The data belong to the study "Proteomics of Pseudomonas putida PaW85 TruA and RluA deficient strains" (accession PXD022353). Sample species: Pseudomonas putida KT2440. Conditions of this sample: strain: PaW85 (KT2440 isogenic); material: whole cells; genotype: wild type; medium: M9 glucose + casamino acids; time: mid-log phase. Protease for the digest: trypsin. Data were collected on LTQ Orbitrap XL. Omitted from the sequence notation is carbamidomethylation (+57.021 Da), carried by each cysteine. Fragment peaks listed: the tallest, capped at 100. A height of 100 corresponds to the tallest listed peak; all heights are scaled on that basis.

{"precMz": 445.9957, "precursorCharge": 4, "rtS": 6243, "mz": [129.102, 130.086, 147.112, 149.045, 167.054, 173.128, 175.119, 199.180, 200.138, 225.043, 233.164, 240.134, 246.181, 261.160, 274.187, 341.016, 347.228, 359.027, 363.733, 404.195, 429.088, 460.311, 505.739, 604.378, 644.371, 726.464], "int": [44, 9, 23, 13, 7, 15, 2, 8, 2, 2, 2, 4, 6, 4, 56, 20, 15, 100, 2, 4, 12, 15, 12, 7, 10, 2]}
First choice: AKLDDVHACPTIITVK - 0.90
Monoisotopic mass: 1779.9553 Da
Share of listed intensity explained: 32%
Bonds covered: 6 of 15
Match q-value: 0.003
Residues the ladder does not order: A1-K2, L3-C9, P10-I12
Ions assigned: {"y1-18": 129.10, "y1-17": 130.09, "y1": 147.11, "b2": 200.14, "y2": 246.18, "y3": 347.23, "y4": 460.31, "b9^2": 505.74}